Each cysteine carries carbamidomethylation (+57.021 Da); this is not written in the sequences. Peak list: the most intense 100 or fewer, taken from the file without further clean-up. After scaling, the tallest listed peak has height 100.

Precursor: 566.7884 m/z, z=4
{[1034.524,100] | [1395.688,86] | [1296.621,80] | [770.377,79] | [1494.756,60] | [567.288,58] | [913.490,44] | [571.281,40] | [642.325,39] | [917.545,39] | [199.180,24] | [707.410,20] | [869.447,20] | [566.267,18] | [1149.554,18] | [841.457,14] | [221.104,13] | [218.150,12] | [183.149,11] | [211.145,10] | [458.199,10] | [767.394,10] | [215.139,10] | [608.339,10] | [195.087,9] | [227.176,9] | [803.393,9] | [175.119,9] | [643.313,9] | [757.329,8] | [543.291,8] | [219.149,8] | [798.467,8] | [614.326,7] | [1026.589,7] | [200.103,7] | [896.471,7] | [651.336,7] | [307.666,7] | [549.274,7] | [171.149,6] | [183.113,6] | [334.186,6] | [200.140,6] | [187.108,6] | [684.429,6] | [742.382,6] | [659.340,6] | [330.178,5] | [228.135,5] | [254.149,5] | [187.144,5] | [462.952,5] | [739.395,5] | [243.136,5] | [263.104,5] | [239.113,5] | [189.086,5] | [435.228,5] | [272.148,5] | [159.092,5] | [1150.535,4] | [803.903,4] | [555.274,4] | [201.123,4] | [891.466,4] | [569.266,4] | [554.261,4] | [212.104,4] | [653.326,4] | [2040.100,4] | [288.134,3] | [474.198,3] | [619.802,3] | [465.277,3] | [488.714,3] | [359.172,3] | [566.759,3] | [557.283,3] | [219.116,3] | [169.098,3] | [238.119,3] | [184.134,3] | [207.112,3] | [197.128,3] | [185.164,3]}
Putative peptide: DREGLAQVVFDPDRAETFAK [confident]
Modifications: none
Monoisotopic mass: 2263.1233 Da
Error: +0.5 ppm
Share of listed intensity explained: 56%
Bond coverage: 11 of 19
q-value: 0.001
Neutral mass: 2263.124 Da
Residues whose order the peaks leave open: D1-G4, P12-A15, E16-T17, A19-K20
Assignments:
- y9, 1034.524
- y12, 1395.688
- y11, 1296.621
- b7, 770.377
- y13, 1494.756
- b5, 571.281
- b6, 642.325
- b8, 869.447
- y10, 1149.554
- a8, 841.457
- y2, 218.150
- b4, 458.199
- y14-NH3²⁺, 803.393
- a5, 543.291
- a6, 614.326
- internal AQ, 200.103
- y3²⁺, 183.113
- y2-H2O, 200.140
- a7, 742.382
- internal QV, 228.135
- internal FD, 263.104
- b8²⁺, 435.228
- y2-NH3, 201.123
- internal PDRAE, 569.266
- b5-NH3, 554.261
- b15³⁺, 557.283

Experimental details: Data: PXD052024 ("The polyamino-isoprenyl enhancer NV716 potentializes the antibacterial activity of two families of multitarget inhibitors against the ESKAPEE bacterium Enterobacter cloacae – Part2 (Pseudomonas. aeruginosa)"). This one is from Pseudomonas aeruginosa BWHPSA046. Conditions of this sample: strain: PAO1; material: total cell lysate; extract: streptavidin enrichment of desthiobiotin-clicked proteins. Proteolysis: trypsin. These spectra were measured on Q Exactive Plus. Multiply charged fragments may be listed at their singly charged m/z, since the data were charge-deconvoluted.